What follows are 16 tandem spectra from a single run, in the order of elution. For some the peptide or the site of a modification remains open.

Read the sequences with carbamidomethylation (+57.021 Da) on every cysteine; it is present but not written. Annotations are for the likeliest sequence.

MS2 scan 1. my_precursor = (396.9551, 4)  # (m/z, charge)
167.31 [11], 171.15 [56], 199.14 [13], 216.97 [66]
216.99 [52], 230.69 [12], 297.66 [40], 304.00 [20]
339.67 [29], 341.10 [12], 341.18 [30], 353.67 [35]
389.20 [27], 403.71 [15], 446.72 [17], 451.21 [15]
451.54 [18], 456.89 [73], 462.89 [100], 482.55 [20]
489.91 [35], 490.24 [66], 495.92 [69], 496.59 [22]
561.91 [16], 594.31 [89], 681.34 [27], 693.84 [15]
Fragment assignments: y5 594.31, y5(2+) 297.66, y6 +S 681.34, y6(2+) 341.18, y12(2+) 693.84, y12(3+) 462.89, y13(3+) +V 495.92, b2 +VV 199.14, a2 171.15
Matches: {"VVGPREEHSPHRQG": "probable"}
Calculated monoisotopic mass: 1583.7917 Da | Share of listed intensity explained: 44%

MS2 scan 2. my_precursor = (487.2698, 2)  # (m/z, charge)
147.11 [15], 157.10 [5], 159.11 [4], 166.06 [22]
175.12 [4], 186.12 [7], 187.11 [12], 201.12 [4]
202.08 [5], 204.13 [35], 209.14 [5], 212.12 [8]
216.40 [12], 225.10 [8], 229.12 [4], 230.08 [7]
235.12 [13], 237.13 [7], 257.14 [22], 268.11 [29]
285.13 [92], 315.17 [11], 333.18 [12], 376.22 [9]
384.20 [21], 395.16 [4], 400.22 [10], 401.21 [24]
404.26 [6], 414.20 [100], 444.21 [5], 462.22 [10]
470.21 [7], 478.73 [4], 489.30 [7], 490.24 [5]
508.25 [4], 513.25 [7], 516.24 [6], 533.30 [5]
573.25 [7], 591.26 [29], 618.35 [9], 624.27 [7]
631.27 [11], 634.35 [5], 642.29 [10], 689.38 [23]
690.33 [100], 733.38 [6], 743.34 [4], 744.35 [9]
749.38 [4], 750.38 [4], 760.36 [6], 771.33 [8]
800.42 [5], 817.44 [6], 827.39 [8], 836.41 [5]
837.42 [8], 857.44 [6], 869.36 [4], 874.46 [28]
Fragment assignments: y1 +K 147.11, y3 +TQ 376.22, y4 +L 489.30, y5 +E 618.35, y6 +A 689.38, y7 +Q 817.44, y8 +G 874.46, b2 +VG 157.10, y7-NH3 800.42, y7-H2O(2+) 400.22, y8-NH3 857.44
Matches: {"VGQAELTQK": "probable"}
Calculated monoisotopic mass: 972.5240 Da | Share of listed intensity explained: 14%
Probable co-eluting peptide: NDLDDPER, 2+, precursor 487.22. Ions: y1 175.12, b2 230.08, y3 401.21, y4 516.24, y5 631.27, y6 744.35

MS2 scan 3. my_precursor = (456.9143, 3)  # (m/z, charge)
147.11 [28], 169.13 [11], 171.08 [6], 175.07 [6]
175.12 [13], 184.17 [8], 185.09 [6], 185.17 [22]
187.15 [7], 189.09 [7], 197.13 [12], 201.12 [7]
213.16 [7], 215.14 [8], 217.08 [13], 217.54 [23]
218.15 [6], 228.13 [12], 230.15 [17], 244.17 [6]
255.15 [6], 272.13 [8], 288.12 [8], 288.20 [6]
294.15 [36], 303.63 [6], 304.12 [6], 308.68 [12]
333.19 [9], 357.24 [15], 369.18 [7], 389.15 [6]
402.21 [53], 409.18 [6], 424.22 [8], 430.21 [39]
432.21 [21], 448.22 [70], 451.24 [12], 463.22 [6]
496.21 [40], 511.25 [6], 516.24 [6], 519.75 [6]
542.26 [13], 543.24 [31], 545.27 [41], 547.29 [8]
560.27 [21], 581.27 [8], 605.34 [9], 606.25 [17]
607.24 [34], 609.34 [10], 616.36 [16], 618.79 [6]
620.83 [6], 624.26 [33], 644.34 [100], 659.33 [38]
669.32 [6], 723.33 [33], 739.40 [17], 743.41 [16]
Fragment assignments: y1 +K 147.11, y2 +A 218.15, y6 616.36, y11(2+) 620.83, b8(2+) 463.22, b9(2+) +I 519.75, y2-NH3 201.12, b9-NH3(2+) 511.25, parent-NH3(3+) 451.24
Matches: {"KCEVVHDGILAK": "likely"}

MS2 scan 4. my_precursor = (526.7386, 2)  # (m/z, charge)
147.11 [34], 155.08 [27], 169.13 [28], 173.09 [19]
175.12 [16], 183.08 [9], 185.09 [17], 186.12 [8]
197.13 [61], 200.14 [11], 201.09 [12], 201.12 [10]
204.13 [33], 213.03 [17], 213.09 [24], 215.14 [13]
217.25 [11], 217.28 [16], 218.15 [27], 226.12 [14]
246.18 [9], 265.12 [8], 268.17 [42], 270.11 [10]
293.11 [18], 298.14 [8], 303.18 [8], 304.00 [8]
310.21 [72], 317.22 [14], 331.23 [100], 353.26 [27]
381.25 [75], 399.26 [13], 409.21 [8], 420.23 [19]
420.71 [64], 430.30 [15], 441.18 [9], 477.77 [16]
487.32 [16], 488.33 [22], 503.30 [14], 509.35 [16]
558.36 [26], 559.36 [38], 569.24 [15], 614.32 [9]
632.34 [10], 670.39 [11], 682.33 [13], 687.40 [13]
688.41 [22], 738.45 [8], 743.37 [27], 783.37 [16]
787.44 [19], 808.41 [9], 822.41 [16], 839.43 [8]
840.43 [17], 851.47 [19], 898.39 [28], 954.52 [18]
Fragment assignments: y1 +K 147.11, y3 +FD 409.21, y4 +C 569.24, y5 +L 682.33, y6 +T 783.37, y7 +D 898.39, b2 +GP 155.08, b3 +D 270.11
Matches: {"GPDTLCFDK": "probable"}
Calculated monoisotopic mass: 1051.4644 Da | Share of listed intensity explained: 11%
Probable co-eluting peptide: EAYEAGLIGK, 2+, precursor 525.78. Ions: b2 201.09, y2 204.13, y3 317.22, y4 430.30, y5 487.32, y6 558.36, y7 687.40

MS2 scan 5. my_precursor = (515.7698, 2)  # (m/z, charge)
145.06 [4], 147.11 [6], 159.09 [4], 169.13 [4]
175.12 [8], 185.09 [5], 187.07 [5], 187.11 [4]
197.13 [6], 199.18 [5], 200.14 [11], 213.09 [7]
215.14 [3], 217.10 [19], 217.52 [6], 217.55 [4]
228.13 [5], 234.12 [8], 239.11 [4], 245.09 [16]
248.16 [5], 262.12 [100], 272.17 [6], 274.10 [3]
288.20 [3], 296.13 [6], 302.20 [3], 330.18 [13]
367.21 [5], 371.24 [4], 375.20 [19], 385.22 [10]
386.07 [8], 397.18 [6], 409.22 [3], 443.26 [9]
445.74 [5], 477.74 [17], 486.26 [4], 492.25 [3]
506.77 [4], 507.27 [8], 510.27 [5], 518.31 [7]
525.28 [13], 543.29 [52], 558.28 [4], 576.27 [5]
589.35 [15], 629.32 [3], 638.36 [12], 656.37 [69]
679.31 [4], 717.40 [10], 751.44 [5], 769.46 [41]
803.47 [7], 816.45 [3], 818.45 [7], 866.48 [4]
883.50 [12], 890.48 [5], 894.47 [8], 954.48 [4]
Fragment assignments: y1 +R 175.12, y2 +P 272.17, y3 +V 371.24, y4 +F 518.31, y5 +A 589.35, y6 +Q 717.40, y7 +T 818.45, b2 +DP 213.09, a2 185.09
Matches: {"DPTQAFVPR": "probable"}
Calculated monoisotopic mass: 1029.5243 Da | Share of listed intensity explained: 10%
Probable co-eluting peptide: FNILGTHTK, 2+, precursor 515.79. Ions: y1 147.11, y2 248.16, b2 262.12, b3 375.20, y3 385.22, y4 486.26, y5 543.29, y6 656.37, y7 769.46, y8 883.50

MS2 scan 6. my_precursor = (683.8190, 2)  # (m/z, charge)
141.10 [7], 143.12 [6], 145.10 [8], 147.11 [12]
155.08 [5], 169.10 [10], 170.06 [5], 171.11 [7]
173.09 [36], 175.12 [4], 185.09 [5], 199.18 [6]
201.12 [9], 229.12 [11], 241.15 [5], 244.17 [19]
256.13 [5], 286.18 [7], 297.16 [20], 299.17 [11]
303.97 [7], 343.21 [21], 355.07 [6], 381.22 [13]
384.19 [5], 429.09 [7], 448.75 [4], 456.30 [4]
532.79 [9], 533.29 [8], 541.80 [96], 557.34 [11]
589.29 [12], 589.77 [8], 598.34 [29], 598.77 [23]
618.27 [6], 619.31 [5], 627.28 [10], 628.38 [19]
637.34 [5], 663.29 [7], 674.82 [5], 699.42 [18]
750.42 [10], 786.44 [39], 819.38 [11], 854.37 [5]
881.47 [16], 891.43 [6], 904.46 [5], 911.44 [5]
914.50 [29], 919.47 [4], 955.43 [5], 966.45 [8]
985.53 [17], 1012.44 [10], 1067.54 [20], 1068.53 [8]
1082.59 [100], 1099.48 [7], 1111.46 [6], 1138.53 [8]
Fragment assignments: y1 +K 147.11, y7 854.37, y8 +T 955.43, y9 +G 1012.44, y10 +S 1099.48, y11(2+) +P 598.77, y12(2+) +G 627.28, b2 +LG 171.11, y11-H2O(2+) 589.77, y12-H2O(2+) 618.27, a2 143.12, parent-H2O(2+) 674.82
Matches: {"LGPSGTMCLDSTK": "probable"}
Calculated monoisotopic mass: 1365.6268 Da | Share of listed intensity explained: 12%

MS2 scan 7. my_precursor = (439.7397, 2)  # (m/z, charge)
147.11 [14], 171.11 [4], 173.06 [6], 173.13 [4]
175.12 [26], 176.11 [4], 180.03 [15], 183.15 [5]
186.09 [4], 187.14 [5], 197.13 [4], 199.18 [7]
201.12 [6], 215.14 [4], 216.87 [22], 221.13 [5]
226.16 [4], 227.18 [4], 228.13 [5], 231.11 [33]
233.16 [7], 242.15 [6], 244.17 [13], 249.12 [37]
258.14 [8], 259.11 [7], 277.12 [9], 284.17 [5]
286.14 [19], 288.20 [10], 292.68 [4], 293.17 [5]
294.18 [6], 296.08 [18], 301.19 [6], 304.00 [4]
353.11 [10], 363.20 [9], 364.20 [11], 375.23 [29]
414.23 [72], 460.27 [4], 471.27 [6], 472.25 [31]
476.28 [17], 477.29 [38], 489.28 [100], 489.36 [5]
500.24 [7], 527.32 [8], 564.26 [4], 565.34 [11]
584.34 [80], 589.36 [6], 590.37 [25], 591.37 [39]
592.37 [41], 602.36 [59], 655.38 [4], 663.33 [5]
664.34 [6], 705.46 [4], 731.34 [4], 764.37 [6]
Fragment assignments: y1 +R 175.12, y2 +L 288.20, y3 +S 375.23, y4 +N 489.28, y5 +I 602.36, b2 +EF 277.12, y4-H2O 471.27, y4-NH3 472.25, y5-H2O(2+) 292.68, y5-NH3(2+) 293.17, b2-H2O 259.11, a2 249.12, internal-SL-CO 173.13, internal-SL 201.12, internal-IN 228.13
Matches: {"EFINSLR": "confident"}
Calculated monoisotopic mass: 877.4658 Da | Share of listed intensity explained: 34%

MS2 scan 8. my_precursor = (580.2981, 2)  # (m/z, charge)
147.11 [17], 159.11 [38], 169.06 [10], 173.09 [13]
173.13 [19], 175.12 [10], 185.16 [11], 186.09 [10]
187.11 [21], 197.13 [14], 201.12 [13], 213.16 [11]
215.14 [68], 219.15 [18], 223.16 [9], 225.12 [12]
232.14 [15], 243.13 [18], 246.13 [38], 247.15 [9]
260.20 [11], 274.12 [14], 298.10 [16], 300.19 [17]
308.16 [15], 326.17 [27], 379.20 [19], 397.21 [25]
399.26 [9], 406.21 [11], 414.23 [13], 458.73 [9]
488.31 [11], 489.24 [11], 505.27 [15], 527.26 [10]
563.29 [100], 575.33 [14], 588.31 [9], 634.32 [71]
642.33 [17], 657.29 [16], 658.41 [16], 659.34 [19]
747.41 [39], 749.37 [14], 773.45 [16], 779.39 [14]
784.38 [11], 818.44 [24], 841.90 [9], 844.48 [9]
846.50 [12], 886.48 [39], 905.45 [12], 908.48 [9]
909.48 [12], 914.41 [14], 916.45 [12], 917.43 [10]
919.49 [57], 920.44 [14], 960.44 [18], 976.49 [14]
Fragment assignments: y1 +R 175.12, y2 +G 232.14, y5 +AAD 489.24, y6 +V 588.31, y7 +A 659.34, y10 +GGL 886.48, b2 +CL 274.12, y7-NH3 642.33, a2 246.13
Matches: {"CLGGLAVAADGR": "probable"}
Calculated monoisotopic mass: 1158.5815 Da | Share of listed intensity explained: 14%

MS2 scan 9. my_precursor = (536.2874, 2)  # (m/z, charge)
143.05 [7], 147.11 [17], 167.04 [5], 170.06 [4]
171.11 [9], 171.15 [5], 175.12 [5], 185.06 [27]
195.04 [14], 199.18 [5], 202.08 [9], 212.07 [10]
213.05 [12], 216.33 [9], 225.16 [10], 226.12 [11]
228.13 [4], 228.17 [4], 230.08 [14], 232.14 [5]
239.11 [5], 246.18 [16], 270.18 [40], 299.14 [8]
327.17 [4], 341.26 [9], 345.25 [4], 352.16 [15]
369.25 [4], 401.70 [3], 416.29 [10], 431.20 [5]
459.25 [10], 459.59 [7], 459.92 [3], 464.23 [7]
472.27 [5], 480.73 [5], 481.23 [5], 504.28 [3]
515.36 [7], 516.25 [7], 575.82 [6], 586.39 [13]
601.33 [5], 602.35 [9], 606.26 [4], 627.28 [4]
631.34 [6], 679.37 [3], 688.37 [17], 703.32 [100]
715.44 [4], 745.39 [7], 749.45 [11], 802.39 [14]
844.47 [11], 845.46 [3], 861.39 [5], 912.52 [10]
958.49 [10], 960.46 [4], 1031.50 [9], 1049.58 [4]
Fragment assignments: y1 +R 175.12, y2 +G 232.14, y5 +NME 606.26, y6 +P 703.32, y6(2+) 352.16, y7 +V 802.39, y7(2+) 401.70, y9 +GV 958.49, b2 +LG 171.11, b3 +V 270.18, b4 +V 369.25, a4 341.26
Matches: {"LGVVPNMEGR": "confident"}
Calculated monoisotopic mass: 1070.5543 Da | Share of listed intensity explained: 35%
Probable co-eluting peptide: DNPQTHYYAVAVVK, 3+, precursor 535.61. Ions: y1 147.11, b2 230.08, y2 246.18, y3 345.25, y4 416.29, y5 515.36, y6 586.39, y7 749.45, y8 912.52, y9 1049.58

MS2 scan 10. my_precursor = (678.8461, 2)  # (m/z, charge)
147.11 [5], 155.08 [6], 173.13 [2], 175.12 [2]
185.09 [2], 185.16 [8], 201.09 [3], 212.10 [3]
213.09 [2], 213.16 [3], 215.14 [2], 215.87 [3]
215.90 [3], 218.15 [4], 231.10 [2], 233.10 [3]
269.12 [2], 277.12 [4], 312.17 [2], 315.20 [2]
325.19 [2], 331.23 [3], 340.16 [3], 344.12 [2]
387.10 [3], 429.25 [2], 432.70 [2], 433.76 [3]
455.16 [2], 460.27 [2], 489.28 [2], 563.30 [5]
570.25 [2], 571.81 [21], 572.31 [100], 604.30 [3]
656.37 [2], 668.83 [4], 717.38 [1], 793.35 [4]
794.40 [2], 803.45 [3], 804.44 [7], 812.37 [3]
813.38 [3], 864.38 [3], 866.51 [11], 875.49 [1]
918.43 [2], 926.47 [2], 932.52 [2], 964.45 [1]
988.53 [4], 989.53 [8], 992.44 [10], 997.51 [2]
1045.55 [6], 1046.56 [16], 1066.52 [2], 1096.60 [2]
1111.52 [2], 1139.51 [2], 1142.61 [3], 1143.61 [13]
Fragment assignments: y1 +K 147.11, y2 +A 218.15, y3 +P 315.20, y4 +N 429.25, y6 +NL 656.37, y8 +PL 866.51, y8(2+) 433.76, y10 +TE 1096.60, b3-H2O 344.12, a2 233.10
Matches: {"EMTEPLNLNPAK": "probable"}
Calculated monoisotopic mass: 1355.6755 Da | Share of listed intensity explained: 11%

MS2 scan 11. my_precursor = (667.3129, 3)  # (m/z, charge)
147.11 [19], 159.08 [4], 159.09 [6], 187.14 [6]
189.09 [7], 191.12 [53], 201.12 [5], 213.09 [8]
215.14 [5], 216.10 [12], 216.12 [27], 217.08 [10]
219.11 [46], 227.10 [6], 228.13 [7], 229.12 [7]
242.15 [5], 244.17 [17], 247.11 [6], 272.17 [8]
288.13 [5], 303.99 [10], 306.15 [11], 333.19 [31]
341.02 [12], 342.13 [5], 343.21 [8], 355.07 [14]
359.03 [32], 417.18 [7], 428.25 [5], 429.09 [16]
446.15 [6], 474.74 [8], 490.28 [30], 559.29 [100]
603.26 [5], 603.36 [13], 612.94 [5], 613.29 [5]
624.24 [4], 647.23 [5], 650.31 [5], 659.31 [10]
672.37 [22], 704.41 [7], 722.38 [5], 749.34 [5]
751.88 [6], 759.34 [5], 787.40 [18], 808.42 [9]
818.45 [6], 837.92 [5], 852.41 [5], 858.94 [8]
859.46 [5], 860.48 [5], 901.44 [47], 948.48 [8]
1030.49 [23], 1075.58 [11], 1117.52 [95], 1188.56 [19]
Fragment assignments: y2 +PR 272.17, y3 +A 343.21, y4 +F 490.28, y5 +I 603.36, y6 +T 704.41, y7 +N 818.45, b2 +LN 228.13, b5 +CSQ 603.26
Matches: {"LNCSQGYTEENTIFAPR": "probable"}
Calculated monoisotopic mass: 1998.9105 Da | Share of listed intensity explained: 9%

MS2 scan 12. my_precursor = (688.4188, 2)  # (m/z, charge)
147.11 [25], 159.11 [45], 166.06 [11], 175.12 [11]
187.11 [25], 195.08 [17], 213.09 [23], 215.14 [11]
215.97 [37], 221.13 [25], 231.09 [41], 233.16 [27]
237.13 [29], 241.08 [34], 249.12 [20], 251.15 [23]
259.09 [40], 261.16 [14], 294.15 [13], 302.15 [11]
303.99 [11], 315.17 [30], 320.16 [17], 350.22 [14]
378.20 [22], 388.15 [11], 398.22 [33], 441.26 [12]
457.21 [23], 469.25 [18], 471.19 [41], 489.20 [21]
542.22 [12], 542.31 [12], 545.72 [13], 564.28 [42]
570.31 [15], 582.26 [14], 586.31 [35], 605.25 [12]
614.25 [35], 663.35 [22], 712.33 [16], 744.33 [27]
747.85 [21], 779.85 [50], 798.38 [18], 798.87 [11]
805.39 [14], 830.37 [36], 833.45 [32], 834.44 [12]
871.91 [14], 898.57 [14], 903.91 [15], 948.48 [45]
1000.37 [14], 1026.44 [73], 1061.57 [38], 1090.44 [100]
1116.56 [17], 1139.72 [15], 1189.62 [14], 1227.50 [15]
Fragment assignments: y1 +K 147.11, y8 898.57, y10 +IQ 1139.72, b2 +VH 237.13, b3 +I 350.22
Matches: {"VHIQPIITDLVK": "probable"}
Calculated monoisotopic mass: 1374.8235 Da | Share of listed intensity explained: 6%
Probable co-eluting peptide: SVQLDGLVWGSSK, 2+, precursor 688.36. Ions: b2 187.11, b3 315.17, y4 378.20, y5 564.28, y6 663.35, y8 833.45, y9 948.48, y10 1061.57, y11 1189.62

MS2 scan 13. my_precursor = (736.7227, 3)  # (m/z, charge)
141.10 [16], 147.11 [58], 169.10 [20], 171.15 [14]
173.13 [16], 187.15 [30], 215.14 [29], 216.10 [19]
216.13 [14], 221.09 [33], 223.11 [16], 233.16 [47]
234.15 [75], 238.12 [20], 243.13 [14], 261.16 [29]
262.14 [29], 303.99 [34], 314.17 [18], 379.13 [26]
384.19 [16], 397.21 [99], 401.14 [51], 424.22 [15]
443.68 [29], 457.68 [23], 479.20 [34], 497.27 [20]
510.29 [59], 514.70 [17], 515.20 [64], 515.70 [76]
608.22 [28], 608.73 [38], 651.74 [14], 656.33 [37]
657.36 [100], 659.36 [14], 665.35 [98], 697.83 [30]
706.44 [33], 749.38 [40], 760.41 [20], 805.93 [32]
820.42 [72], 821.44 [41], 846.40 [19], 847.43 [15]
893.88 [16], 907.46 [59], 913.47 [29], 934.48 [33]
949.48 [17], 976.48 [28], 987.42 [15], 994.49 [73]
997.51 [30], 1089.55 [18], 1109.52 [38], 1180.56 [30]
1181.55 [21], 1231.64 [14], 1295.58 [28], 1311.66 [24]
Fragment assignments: y1 +K 147.11, y2 +D 262.14, y11 1311.66, y11(2+) 656.33, y13(2+) +SV 749.38, y14(2+) +I 805.93, y16(2+) +SQ 913.47, y18(2+) +PA 997.51, y18(3+) 665.35, b2 +IT 215.14, a2 187.15
Matches: {"ITPASQISVPDLLRPNEDDK": "probable"}
Calculated monoisotopic mass: 2207.1434 Da | Share of listed intensity explained: 20%
Probable co-eluting peptide: IEAAIWNEIEASK, 2+, precursor 737.38. Ions: y2 234.15, b2 243.13, b3 314.17, y8 976.48, y9 1089.55, y11 1231.64

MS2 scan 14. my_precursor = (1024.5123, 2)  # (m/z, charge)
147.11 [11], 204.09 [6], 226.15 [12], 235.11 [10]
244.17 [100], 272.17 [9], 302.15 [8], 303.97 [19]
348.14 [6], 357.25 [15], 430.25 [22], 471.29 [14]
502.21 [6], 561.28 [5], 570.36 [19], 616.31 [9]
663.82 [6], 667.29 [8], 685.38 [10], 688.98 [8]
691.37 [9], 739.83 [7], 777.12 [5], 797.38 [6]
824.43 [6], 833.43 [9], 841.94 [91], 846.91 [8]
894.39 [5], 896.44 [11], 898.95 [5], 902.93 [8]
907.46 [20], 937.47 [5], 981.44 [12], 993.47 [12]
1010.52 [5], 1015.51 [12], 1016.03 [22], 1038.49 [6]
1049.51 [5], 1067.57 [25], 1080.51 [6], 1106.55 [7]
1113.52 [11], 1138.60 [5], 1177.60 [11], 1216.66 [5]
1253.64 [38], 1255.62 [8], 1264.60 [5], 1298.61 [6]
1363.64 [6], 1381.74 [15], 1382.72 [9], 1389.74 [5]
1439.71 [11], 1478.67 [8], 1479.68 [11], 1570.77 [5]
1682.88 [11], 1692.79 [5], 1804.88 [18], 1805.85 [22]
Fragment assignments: y1 +K 147.11, y2 +P 244.17, y3 +L 357.25, y4 +N 471.29, y5 +V 570.36, y6 +D 685.38, y10 1067.57, y12 +GE 1253.64, y13 +K 1381.74, y13(2+) 691.37, y16 +PGF 1682.88, y16(2+) 841.94, y17(2+) +M 907.46, b2 +FS 235.11, b6 667.29, b9 +KGE 981.44, b13 1363.64, b14 +D 1478.67, b14(2+) 739.83, b17 +VNL 1804.88, b17(2+) 902.93, y2-H2O 226.15, y16-NH3(2+) 833.43, y17-NH3(2+) 898.95, b3-H2O 348.14, b5-H2O 502.21, parent-H2O(2+) 1015.51, internal-PGF 302.15, internal-PGFK 430.25, internal-PGFKGE 616.31, b14 13C 1479.68
Matches: {"FSMPGFKGEGPEVDVNLPK": "confident"}
Calculated monoisotopic mass: 2047.0085 Da | Share of listed intensity explained: 67%

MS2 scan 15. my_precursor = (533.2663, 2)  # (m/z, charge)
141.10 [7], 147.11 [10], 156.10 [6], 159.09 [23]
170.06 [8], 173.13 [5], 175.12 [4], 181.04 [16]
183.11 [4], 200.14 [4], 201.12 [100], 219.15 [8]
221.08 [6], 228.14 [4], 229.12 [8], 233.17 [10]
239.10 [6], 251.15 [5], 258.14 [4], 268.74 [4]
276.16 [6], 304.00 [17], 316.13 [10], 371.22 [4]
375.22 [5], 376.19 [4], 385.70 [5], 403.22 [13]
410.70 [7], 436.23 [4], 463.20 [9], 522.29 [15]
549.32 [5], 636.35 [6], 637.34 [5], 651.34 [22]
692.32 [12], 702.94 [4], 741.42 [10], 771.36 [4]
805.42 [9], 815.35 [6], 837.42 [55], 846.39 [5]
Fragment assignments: y1 +K 147.11, y2 +E 276.16, y3 +V 375.22, y4 +F 522.29, y5 +E 651.34, y6 +W 837.42, b2 +DI 229.12, y2-H2O 258.14, y6-NH3(2+) 410.70, a2 201.12, internal-WE 316.13, internal-EFV 376.19, internal-WEF 463.20, immonium W 159.09
Matches: {"DIWEFVEK": "confident"}
Calculated monoisotopic mass: 1064.5179 Da | Share of listed intensity explained: 58%

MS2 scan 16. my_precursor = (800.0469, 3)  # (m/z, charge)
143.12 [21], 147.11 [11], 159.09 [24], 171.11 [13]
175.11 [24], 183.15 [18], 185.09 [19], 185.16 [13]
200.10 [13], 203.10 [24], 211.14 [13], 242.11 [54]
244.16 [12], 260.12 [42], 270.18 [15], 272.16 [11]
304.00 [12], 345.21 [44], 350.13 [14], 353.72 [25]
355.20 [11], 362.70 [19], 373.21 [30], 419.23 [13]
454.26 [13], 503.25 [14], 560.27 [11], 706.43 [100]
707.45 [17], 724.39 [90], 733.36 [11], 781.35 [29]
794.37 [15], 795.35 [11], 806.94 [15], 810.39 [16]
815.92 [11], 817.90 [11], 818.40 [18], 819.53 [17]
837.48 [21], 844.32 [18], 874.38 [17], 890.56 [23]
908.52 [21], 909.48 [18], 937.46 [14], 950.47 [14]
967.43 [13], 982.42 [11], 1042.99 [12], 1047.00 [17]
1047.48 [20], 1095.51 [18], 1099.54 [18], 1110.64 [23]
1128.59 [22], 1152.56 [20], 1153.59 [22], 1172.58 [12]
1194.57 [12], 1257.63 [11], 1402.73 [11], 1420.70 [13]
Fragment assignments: y7 950.47, y12(2+) 817.90, y16(2+) 1047.00, y14-NH3(2+) 937.46, parent-NH3(3+) 794.37, immonium W 159.09, y12(2+) 13C 818.40
Matches: {"GTFSDQQWEQLQHTFQVYR": "possible"}

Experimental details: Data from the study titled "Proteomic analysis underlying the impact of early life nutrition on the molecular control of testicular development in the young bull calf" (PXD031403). The sample is from Bos taurus. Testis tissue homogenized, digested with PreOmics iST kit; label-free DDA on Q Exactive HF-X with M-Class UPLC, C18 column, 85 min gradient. Recorded for this sample: material: testes parenchyma. The digesting enzyme was trypsin. Tandem mass spectra were obtained by HCD.